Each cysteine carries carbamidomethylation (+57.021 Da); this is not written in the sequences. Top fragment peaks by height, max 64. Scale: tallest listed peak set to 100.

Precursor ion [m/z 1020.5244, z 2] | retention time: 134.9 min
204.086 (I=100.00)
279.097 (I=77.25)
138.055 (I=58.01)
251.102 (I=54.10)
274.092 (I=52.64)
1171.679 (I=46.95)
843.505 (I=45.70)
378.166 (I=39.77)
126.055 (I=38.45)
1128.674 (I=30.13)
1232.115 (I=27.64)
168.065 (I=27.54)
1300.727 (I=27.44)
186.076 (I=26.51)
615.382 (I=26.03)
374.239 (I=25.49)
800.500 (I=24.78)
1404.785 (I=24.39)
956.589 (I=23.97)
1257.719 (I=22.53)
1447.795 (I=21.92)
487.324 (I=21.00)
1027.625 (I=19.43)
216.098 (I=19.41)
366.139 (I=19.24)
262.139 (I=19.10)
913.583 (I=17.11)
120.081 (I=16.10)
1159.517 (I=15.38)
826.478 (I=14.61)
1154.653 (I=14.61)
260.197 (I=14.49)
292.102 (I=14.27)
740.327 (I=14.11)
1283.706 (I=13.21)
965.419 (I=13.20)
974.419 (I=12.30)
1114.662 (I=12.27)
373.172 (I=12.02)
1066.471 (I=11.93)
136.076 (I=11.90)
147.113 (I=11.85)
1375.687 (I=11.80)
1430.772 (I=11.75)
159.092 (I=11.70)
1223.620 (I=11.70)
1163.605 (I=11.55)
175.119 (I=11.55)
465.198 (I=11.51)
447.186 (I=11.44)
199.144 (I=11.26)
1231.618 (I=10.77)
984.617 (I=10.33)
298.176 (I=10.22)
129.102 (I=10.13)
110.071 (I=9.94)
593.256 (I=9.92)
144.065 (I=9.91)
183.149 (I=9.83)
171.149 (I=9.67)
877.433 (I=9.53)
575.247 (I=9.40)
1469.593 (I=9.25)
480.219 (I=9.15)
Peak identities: y1 +K 147.113; y2 +L 260.197; y3 +N 374.239; y4 +L 487.324; y5 +Q 615.382; y7 +GK(+43.01) 843.505; y8 +L 956.589; y9 +A 1027.625; y10 +S 1114.662; y11 +G 1171.679; y12 +E 1300.727; y13 +F 1447.795; b2 +DY 279.097; b3 +V 378.166; b4 +S 465.198; b5 +Q 593.256; b6 +F 740.327; y1-H2O 129.102; y7-NH3 826.478; y11-NH3 1154.653; y12-NH3 1283.706; y13-NH3 1430.772; b4-H2O 447.186; b5-H2O 575.247; a2 251.102; internal SQ 216.098; imm(F) 120.081; imm(Y) 136.076
Possible identities:
1. DYVSQFEGSALGK(+43.01)QLNLK | 0.90
Mods: carbamylation on K13 | Molecular formula: C90H142N24O30 | Calculated mass: 2039.0324 Da | Precursor error: +0.9 ppm | Intensity explained: 46% | Bonds covered: 15 of 17 | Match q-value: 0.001 | Organism: Homo sapiens | Order not shown by the fragments: D1-Y2, G12-K13

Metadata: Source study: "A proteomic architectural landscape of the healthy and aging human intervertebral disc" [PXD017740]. This one is from Homo sapiens. Sample details: material: intervertebral disc; extract: 4M guanidine hydrochloride extract, tryptic peptides; fraction: high pH reversed-phase fraction 2. Protease for the digest: trypsin. Fragmentation was carried out by HCD, with Orbitrap Fusion Lumos as the instrument.